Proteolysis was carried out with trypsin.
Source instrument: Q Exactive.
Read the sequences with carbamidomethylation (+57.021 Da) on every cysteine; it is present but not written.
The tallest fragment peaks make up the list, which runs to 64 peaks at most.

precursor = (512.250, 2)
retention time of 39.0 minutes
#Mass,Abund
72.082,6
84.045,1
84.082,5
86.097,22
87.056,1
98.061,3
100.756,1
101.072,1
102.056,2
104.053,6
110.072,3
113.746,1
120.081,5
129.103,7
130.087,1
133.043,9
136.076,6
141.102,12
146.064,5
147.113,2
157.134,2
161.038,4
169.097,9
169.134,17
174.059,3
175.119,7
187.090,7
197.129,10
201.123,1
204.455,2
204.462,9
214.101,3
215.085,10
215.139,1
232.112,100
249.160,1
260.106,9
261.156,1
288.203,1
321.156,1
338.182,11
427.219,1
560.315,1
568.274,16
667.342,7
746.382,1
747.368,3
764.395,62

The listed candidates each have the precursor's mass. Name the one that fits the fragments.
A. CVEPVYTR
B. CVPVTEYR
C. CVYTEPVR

B
For the b and y ions, the match counts are 3 for A, 6 for B and 3 for C.

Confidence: 99%
Interpreted peaks: imm(V) = 72.082; imm(E-H2O) = 84.045; imm(E) = 102.056; a1 = 133.043; imm(Y) = 136.076; internal VP-CO = 169.134; y1 = 175.119; internal VP = 197.129; internal VT = 201.123; a2 = 232.112; b2 = 260.106; y2-NH3 = 321.156; y2 = 338.182; internal PVTE = 427.219; y4 = 568.274; y5 = 667.342; y6-H2O = 746.382; y6-NH3 = 747.368; y6 = 764.395